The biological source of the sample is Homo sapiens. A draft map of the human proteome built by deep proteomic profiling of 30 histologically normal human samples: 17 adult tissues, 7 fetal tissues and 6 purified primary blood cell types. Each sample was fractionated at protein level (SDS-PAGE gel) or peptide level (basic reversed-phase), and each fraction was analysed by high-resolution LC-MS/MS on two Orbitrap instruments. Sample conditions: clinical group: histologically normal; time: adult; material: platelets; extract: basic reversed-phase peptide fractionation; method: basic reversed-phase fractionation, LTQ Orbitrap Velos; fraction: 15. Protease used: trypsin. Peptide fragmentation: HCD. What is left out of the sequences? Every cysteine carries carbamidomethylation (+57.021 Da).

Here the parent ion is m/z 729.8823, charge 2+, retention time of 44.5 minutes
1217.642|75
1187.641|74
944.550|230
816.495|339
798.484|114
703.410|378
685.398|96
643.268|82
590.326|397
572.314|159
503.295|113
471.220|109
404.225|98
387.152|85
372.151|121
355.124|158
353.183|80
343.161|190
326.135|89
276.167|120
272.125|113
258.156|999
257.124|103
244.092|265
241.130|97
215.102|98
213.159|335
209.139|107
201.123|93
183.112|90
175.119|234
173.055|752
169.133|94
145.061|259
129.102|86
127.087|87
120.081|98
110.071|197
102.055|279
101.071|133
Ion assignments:
immonium Q	101.071
immonium E	102.055
a1	145.061
b1	173.055
y1	175.119
internal-LS-H2O	183.112
internal-LS	201.123
internal-VD	215.102
internal-DQ	244.092
internal-QQ	257.124
y2-H2O	258.156
b2	272.125
y2	276.167
internal-VDQ	343.161
internal-DQQ	372.151
b3	387.152
y3	404.225
internal-VDQQ	471.220
y4	503.295
y5-H2O	572.314
y5	590.326
b5	643.268
y6-H2O	685.398
y6	703.410
y7-H2O	798.484
y7	816.495
y8	944.550
y10	1187.641
Match: [Carbamyl]-EVDQQLLSVQTR
Posterior probability: 0.99
Molecular formula: C60H103N19O23 | Monoisotopic mass: 1457.7474 Da | Error: +1.8 ppm | Bond coverage: 11 of 11 | Precursor neutral mass: 1457.750 Da